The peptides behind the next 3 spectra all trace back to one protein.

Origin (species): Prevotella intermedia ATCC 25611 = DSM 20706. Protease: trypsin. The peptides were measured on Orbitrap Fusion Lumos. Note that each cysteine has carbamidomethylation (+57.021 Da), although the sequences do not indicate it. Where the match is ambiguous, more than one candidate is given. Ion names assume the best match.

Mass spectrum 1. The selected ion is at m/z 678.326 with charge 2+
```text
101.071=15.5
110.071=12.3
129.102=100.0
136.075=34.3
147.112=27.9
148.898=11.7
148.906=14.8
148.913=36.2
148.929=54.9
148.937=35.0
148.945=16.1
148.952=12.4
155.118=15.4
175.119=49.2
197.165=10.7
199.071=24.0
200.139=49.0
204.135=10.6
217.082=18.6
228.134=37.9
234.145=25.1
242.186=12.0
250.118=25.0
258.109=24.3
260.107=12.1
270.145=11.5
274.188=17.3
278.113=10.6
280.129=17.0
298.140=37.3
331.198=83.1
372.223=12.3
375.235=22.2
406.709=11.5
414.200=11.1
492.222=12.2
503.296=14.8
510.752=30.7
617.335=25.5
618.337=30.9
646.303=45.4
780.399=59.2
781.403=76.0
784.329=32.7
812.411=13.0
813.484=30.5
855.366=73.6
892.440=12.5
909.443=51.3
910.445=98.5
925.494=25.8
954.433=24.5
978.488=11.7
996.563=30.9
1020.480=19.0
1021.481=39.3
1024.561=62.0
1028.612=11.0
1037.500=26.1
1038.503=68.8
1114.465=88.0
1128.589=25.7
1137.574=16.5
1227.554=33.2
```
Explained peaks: 136.075: Imm-Y, 175.119: y1, 242.186: b2, 492.222: y4, 784.329: y6, 855.366: y7, 954.433: y8, 1114.465: y9, 1227.554: y10
Proposed peptide: KICVAYEGMER [99%]
Another precursor seems to contribute: VRPGCEIIVPSK, charge 2, m/z 677.88; its peaks: 147.112: y1, 234.145: y2, 331.198: y3, 812.411: b7, 925.494: b8, 1024.561: b9

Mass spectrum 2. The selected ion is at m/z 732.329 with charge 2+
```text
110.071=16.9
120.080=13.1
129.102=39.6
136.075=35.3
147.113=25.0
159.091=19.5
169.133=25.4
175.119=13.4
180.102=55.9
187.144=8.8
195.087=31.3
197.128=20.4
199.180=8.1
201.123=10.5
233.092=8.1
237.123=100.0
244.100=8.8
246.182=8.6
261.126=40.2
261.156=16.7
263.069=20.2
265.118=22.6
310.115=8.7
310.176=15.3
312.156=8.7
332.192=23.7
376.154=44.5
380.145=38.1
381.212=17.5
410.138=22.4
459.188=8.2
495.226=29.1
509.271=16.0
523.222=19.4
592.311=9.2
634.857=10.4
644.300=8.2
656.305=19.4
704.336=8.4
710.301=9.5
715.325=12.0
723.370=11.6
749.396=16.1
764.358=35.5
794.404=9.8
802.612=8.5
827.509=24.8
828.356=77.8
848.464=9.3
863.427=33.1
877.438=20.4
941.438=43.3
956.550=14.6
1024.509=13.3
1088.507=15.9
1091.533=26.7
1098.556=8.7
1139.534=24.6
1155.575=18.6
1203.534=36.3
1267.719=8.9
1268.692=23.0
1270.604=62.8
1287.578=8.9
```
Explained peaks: 120.080: Imm-F, 129.102: y1-18, 136.075: Imm-Y, 147.113: y1, 197.128: b2-64, 261.126: b2, 310.176: y2, 312.156: b3-64, 376.154: b3, 381.212: y3, 410.138: internal M[Oxidation]DF, 495.226: a4, 509.271: y5, 523.222: b4, 592.311: y6-64, 656.305: y6, 764.358: y8-64, 828.356: y8, 877.438: y9-64, 941.438: y9, 1024.509: y10-64, 1088.507: y10, 1139.534: y11-64, 1203.534: y11
Proposed peptide: IM[Oxidation]DFIGDM[Oxidation]GAAYK [99%]

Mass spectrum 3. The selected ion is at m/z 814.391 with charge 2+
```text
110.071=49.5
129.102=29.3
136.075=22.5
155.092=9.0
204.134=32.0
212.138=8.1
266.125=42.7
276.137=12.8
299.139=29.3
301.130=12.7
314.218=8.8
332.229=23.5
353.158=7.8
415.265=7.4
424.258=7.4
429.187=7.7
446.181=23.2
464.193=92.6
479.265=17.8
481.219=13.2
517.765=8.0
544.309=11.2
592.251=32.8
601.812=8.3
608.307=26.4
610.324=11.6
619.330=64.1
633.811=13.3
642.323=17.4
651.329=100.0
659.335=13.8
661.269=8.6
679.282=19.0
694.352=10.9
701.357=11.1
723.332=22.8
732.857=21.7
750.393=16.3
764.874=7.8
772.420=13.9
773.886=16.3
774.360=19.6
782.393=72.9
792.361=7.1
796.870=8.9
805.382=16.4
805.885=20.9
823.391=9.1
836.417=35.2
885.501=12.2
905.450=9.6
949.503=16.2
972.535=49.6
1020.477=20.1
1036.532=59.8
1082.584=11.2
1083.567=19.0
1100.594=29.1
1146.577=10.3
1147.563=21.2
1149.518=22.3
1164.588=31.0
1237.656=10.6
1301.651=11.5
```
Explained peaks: 110.071: Imm-H, 129.102: y1-18, 136.075: Imm-Y, 204.134: y2, 266.125: internal HQ, 276.137: internal M[Oxidation]K, 299.139: a2, 301.130: internal YH, 314.218: y3-18, 332.229: y3, 353.158: internal HQS, 415.265: y4-64, 429.187: internal YHQ, 446.181: b3-18, 464.193: b3, 479.265: y4, 544.309: y5-64, 592.251: b4, 608.307: y5, 619.330: y11-64^2, 642.323: y11-18^2, 651.329: y11^2, 659.335: y6-64, 661.269: b5-18, 679.282: b5, 723.332: y6, 732.857: y12^2, 772.420: y7-64, 774.360: b6-18, 782.393: precursor-64^2, 792.361: b6, 805.382: precursor-18^2, 805.885: precursor-17^2, 836.417: y7, 885.501: y8-64, 905.450: b7, 949.503: y8, 972.535: y9-64, 1020.477: b8, 1036.532: y9, 1100.594: y10-64, 1146.577: y10-18, 1147.563: y10-17, 1149.518: b9, 1164.588: y10, 1237.656: y11-64, 1301.651: y11
Proposed peptide: YYHQSILDEM[Oxidation]KGK [99%]

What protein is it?
UDP-N-acetylglucosamine--N-acetylmuramyl-(pentapeptide) pyrophosphoryl-undecaprenol N-acetylglucosamine transferase (murG, A0A2D3L7Q5).

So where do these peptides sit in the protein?
KICVAYEGMER (144-154), YYHQSILDEMKGK (232-244), IMDFIGDMGAAYK (251-263).

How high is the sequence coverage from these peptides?
The covered part amounts to 37 of 367 residues (10%).